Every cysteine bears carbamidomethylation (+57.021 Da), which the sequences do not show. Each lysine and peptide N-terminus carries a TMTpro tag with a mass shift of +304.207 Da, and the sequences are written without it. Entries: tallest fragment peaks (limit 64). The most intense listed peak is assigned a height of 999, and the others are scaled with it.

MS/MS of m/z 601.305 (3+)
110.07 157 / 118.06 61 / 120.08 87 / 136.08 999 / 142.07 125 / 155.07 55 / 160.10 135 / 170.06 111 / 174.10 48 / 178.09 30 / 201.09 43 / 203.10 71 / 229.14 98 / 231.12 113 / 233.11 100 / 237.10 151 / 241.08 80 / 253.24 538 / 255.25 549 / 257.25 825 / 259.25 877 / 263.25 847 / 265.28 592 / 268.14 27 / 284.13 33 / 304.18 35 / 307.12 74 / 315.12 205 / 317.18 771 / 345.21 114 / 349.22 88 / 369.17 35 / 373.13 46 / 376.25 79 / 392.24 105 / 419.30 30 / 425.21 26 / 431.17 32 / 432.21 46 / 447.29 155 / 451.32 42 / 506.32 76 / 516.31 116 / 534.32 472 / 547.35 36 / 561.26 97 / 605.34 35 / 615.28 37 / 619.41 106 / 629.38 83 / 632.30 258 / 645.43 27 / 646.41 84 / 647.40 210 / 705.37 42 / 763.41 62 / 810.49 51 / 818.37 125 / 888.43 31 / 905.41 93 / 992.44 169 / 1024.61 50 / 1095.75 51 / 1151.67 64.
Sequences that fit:
  AASIYSSWAEEQR (99%)
Molecular formula: C73[13C]7H121N19[15N]2O26; Calculated monoisotopic mass: 1800.8967 Da; Explained intensity: 28%; Cleavages seen: 10 of 12; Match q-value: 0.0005; Observed mass: 1800.893 Da; Stretches of unproven order: E11-R13
Peak identities: {"imm. Y": 136.08, "b1": 376.25, "a2": 419.30, "y3": 432.21, "b2": 447.29, "a3": 506.32, "b3-18": 516.31, "b3": 534.32, "y4": 561.26, "y5-17": 615.28, "a4": 619.41, "y5": 632.30, "b4": 647.40, "y6": 818.37, "y7": 905.41, "y8": 992.44}

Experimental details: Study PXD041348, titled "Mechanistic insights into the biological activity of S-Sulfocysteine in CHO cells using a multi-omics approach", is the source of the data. The sample was obtained from Cricetulus griseus. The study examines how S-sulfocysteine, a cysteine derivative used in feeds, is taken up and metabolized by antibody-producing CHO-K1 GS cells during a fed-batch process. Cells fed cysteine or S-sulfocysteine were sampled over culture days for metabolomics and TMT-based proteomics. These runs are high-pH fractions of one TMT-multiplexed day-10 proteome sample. Conditions of this sample: run type: fraction series; strain: CHO-K1 GS; material: cells; extract: tryptic peptides, high pH reversed-phase fraction; fraction: fraction 2. Enzyme used for proteolysis: trypsin. Acquisition was done on timsTOF Pro.